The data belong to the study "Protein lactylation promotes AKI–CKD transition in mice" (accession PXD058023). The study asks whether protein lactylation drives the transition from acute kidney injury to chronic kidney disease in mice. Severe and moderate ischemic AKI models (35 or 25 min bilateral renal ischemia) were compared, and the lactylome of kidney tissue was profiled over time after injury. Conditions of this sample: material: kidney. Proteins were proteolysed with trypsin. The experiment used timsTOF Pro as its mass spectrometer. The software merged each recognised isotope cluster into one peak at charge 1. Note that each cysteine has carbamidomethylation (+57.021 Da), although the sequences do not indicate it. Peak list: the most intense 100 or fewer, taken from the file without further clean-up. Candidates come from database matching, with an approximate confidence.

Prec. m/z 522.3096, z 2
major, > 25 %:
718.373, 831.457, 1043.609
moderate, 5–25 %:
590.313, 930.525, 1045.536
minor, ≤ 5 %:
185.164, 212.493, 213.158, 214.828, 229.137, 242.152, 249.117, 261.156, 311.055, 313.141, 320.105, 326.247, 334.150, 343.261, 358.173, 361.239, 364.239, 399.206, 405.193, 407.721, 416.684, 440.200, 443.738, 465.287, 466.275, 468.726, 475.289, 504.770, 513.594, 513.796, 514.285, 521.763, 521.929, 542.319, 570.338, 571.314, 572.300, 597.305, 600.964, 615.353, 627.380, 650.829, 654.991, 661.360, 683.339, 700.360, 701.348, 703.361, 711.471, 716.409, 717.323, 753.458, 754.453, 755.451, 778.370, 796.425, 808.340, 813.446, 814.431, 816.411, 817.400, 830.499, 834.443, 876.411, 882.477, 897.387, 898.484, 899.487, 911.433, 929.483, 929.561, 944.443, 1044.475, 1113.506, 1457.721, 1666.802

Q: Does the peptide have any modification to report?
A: Yes, this peptide carries hydroxyisobutyrylation on K6.

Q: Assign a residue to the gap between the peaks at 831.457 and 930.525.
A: The two peaks differ by 99.068; this matches valine (V), residue mass 99.068.

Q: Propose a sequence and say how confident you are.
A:
* LVIQDK[+86.0368]NK | probable, 90%

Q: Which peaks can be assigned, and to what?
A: 185.16 a2+ | 213.16 b2+ | 242.15 IQ internal | 261.16 y2+ | 326.25 b3+ | 407.72 y6-NH3++ | 475.29 y3+ | 513.80 p-NH3++ | 572.30 y4-H2O+ | 590.31 y4+ | 700.36 y5-H2O+ | 701.35 y5-NH3+ | 718.37 y5+ | 813.45 y6-H2O+ | 814.43 y6-NH3+ | 831.46 y6+ | 930.53 y7+ | 1043.61 p+